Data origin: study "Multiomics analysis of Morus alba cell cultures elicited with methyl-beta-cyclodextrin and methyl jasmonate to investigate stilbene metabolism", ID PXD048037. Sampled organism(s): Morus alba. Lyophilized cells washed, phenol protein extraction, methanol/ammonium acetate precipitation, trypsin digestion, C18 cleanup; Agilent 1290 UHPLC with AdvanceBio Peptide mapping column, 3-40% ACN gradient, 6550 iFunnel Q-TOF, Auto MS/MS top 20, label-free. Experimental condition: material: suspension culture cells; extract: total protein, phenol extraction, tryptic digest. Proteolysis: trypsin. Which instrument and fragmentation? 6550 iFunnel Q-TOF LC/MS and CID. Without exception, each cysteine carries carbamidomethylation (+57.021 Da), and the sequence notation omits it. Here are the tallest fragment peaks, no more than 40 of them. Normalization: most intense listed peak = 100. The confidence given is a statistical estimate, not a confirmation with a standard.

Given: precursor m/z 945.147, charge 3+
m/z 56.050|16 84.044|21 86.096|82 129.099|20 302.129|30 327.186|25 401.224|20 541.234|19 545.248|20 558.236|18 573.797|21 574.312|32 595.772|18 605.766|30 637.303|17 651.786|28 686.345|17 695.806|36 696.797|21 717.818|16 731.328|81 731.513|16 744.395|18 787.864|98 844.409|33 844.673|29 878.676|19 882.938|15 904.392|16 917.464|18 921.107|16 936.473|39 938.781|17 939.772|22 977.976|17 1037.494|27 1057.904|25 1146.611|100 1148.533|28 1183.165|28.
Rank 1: RGEADMMIAGGTEAAIIPIGLGGFVACR [90%]
Modified residues: only the fixed ones; Chemical formula: C121H201N35O37S3; Calculated monoisotopic mass: 2832.4085 Da; Share of listed intensity explained: 52%; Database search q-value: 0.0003; Source protein: 3-oxoacyl-[acyl-carrier-protein] synthase (L484_021702, W9S6R3); Protein positions: 238-265; Observed mass: 2832.419 Da; Order not shown by the fragments: R1-I8, A9-G11, E13-A14, P18-I19, L21-R28
Fragment ions: 84.044 (imm. E-H2O), 86.096 (imm. L/I), 545.248 (b11^2+), 573.797 (y11^2+), 595.772 (b12^2+), 651.786 (b13-NH3^2+), 695.806 (b14^2+), 731.328 (b15^2+), 787.864 (b16^2+), 844.409 (b17^2+), 904.392 (b8), 936.473 (y9), 977.976 (b20^2+), 1146.611 (y11)